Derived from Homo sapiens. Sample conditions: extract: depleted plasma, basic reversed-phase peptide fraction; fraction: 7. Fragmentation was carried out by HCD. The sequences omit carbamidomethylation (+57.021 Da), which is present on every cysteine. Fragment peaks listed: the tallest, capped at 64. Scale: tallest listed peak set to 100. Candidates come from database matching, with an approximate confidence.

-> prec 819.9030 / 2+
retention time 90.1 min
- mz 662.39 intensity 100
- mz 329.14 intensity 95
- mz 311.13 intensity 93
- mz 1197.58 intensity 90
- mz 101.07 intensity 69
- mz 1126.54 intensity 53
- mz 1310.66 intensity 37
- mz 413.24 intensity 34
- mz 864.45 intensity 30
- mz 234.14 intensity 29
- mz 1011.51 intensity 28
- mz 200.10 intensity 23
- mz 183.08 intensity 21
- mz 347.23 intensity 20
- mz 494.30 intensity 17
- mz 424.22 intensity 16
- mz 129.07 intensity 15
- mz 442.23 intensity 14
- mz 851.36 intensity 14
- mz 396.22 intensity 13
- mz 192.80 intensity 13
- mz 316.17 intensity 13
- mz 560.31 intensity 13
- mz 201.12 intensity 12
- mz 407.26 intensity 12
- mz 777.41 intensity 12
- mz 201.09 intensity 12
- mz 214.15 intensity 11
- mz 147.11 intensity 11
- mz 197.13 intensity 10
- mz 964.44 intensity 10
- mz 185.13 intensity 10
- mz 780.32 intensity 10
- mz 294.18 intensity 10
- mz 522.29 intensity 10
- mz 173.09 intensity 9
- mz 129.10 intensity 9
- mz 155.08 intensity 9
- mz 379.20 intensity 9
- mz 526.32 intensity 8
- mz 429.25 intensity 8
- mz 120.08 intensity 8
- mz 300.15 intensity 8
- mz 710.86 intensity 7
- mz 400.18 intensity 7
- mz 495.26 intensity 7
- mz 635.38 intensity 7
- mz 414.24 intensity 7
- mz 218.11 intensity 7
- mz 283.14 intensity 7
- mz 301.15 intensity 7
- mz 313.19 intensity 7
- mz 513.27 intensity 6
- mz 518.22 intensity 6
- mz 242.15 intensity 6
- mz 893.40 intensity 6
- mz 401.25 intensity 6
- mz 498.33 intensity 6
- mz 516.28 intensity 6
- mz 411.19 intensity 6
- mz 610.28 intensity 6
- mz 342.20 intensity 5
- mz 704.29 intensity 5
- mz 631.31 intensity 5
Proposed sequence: EAQIADFSDPAFISK - 99%
Mods: none; Elemental formula: C74H111N17O25; Matched intensity: 78%; Bonds covered: 12 of 14; Protein: Heparin cofactor 2 (SERPIND1, P05546); Position in protein: 247-261; Taxon: Homo sapiens; Order not fixed by the main ion series: E1-A2, P10-A11
Fragment annotation: 147.11 y1 +K, 234.14 y2 +S, 347.23 y3 +I, 494.30 y4 +F, 662.39 y6 +PA, 777.41 y7 +D, 864.45 y8 +S, 1011.51 y9 +F, 1126.54 y10 +D, 1197.58 y11 +A, 1310.66 y12 +I, 201.09 b2 +EA, 329.14 b3 +Q, 442.23 b4 +I, 513.27 b5 +A, 129.10 y1-H2O, 710.86 y13-H2O++, 183.08 b2-H2O, 311.13 b3-H2O, 424.22 b4-H2O, 495.26 b5-H2O, 610.28 b6-H2O, 173.09 a2, 301.15 a3, 414.24 a4, 185.13 internal IA, 200.10 internal AQ, 201.12 internal IS, 214.15 internal QI-CO, 242.15 internal QI, 300.15 internal IAD, 313.19 internal AQI, 316.17 internal PAF, 429.25 internal PAFI, 516.28 internal PAFIS, 101.07 imm Q, 120.08 imm F